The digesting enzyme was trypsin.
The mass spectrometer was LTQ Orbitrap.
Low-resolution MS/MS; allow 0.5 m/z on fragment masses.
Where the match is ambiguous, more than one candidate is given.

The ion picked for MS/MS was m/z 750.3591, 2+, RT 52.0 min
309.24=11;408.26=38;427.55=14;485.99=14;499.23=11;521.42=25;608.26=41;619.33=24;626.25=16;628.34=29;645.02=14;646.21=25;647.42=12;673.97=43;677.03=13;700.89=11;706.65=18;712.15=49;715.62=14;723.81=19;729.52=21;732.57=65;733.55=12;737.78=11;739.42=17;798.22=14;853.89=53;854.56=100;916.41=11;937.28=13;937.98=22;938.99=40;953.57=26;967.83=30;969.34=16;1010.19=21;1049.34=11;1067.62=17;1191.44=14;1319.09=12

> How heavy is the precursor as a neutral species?
It is 1498.704 Da, since (m/z − 1.00728) × 2 gives that value.

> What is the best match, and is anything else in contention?
DESTNVDMSLVQR[Label:13C(6)]
Posterior probability: 0.99
Other contenders: nothing close

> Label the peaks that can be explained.
| m/z | ion |
|---|---|
| 309.24 | y2+ |
| 408.26 | y3+ |
| 521.42 | y4+ |
| 608.26 | y5+ |
| 628.34 | b6-H2O+ or y11++ |
| 646.21 | b6+ |
| 739.42 | y6+ |
| 854.56 | y7+ |
| 953.57 | y8+ |
| 1067.62 | y9+ |
| 1191.44 | b11+ |

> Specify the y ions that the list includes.
y2, y3, y4, y5, y6, y7, y8 and y9.

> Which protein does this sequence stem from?
Annexin A11 (Anxa11, P97384), residues 345 to 357.